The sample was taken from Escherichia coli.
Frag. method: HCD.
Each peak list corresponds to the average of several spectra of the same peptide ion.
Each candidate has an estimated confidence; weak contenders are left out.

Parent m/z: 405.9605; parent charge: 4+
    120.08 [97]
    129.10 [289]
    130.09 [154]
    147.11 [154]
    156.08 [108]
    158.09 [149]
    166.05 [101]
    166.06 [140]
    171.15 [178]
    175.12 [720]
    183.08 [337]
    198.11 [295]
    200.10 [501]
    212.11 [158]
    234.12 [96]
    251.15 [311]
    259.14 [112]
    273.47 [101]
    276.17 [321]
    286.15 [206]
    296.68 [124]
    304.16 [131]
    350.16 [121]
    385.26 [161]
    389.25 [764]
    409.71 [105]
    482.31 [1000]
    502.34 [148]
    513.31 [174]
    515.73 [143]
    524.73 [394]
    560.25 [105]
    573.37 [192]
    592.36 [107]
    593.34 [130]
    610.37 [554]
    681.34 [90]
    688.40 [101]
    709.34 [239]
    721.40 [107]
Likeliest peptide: REHGTQHSDAILTR (firm, 99%)
PTMs: none
Molecular formula: C66H109N25O23
Calculated mass: 1619.8128 Da
Explained intensity: 42%
Bond coverage: 9 of 13
From protein: Gamma-glutamyl phosphate reductase (proA, P07004)
Residues the ladder does not order: R1-E2, G4-Q6, H7-S8
Peak labels: 389.25 = y3 | 175.12 = y1 | 524.73 = b9(2+) | 276.17 = y2 | 709.34 = b6 | 286.15 = b2 | 573.37 = y5 | 212.11 = b3(2+) | 158.09 = y1-17 | 502.34 = y4 | 515.73 = b9-18(2+) | 350.16 = b9(3+) | 259.14 = y2-17 | 560.25 = b10(2+) | 688.40 = y6 | 681.34 = a6